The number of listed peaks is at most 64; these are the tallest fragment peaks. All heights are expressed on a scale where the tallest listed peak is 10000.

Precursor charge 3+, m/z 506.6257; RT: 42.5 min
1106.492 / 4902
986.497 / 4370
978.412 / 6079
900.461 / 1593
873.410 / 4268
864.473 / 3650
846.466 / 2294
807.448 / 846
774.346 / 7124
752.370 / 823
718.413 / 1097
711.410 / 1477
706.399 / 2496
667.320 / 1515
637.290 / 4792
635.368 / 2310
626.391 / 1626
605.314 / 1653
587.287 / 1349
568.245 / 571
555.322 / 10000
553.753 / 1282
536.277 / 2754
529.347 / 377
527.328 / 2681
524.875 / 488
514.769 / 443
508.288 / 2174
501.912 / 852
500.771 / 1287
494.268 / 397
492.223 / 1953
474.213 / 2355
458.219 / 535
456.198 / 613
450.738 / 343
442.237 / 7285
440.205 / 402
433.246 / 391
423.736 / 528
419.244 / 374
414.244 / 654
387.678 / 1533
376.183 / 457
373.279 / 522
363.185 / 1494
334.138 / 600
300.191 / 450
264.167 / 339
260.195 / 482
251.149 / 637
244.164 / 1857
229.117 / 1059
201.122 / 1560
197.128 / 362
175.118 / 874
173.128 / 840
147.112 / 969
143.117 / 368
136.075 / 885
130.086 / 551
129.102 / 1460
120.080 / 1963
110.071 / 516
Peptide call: GRVELVGTAFDILK
Confidence in the match: 99%
Lower-ranked matches: nothing close
Modifications: none | Theoretical neutral mass: 1516.8613 Da | Precursor error: -4.0 ppm | Matched intensity: 37% | Bond coverage: 9 of 13 | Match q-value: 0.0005 | Neutral mass: 1516.855 Da
Ions assigned: {"immonium F": 120.080, "y1-H2O": 129.102, "y1-NH3": 130.086, "y1": 147.112, "y2": 260.195, "AFD internal": 334.138, "y3": 373.279, "FDI internal": 376.183, "a4": 414.244, "y8-H2O++": 423.736, "b9-H2O++": 433.246, "b4": 442.237, "a5": 527.328, "b5": 555.322, "y5": 635.368, "y6": 706.399, "b7": 711.410, "y7": 807.448, "y8-H2O": 846.466, "y8": 864.473}

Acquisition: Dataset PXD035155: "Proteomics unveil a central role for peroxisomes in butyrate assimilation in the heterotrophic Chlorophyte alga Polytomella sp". Sample source (organism): Polytomella sp. SAG 198.80. Digestion protease: trypsin. Recorded on Q Exactive HF.